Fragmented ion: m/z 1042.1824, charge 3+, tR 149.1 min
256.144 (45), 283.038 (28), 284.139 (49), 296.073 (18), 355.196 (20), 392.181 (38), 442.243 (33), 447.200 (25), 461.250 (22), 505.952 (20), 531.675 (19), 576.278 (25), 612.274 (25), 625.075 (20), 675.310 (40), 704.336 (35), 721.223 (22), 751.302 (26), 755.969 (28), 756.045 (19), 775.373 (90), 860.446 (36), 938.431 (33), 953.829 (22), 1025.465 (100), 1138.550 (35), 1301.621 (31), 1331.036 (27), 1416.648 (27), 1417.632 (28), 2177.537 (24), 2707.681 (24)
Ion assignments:
ion	m/z
int(PW-CO)	256.144
int(PW)	284.139
int(YLD)	392.181
int(PWY)	447.200
y3	461.250
y4	576.278
int(PWYLD)	675.310
y5	704.336
y6	775.373
b9-H2O	860.446
y7	938.431
y8	1025.465
y9	1138.550
y10	1301.621
y11	1416.648
Assignment: VTAAGYTTILSAPWYLDYISYAQDWQK
Confidence: 90%
Close rivals: none
Molecular formula: C148H210N32O43 | Theoretical neutral mass: 3123.5230 Da | Precursor error: +0.8 ppm | Bonds covered: 9 of 26 | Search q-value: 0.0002 | From protein: Beta-hexosaminidase (HEXB, A0A671W1G9) | Precursor neutral mass: 3123.525 Da | Stretches of unproven order: V1-L16, W25-K27

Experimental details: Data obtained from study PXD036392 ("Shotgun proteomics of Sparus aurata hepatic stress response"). Sample from Sparus aurata. Enzyme: trypsin. The measurements were made on Q Exactive.